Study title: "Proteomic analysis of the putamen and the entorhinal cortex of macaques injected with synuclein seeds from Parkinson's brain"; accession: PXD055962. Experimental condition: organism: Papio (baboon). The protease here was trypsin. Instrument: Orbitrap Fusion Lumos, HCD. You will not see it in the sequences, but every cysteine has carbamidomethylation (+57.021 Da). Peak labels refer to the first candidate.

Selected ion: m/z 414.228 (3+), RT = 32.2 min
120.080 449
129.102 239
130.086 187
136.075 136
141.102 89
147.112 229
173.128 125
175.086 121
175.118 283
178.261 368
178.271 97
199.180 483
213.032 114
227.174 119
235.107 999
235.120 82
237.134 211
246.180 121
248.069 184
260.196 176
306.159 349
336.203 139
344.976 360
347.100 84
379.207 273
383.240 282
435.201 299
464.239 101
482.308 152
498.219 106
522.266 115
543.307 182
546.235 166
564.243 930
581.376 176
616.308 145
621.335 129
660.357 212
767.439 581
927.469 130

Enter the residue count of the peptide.
Number of residues: 11.

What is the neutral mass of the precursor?
(m/z − 1.00728) × 3 = 1239.662 Da.

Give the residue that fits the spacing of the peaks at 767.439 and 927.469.
A difference of 160.030 is observed; it matches cysteine (C) with carbamidomethylation, residue mass 160.031.

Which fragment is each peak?
ion	m/z
y1-H2O	129.10
y1-NH3	130.09
y1	147.11
a2	199.18
b2	227.17
y2	246.18
internal VVH	336.20
internal CGE	347.10
y3	383.24
y8++	464.24
y4	482.31
y5	581.38
y7	767.44
y8	927.47

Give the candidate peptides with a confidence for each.
ILSCGEVVHVK
Confidence in the match: 0.99

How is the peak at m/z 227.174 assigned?
m/z 227.174, ion b2, the first 2 residues (IL), charge 1+.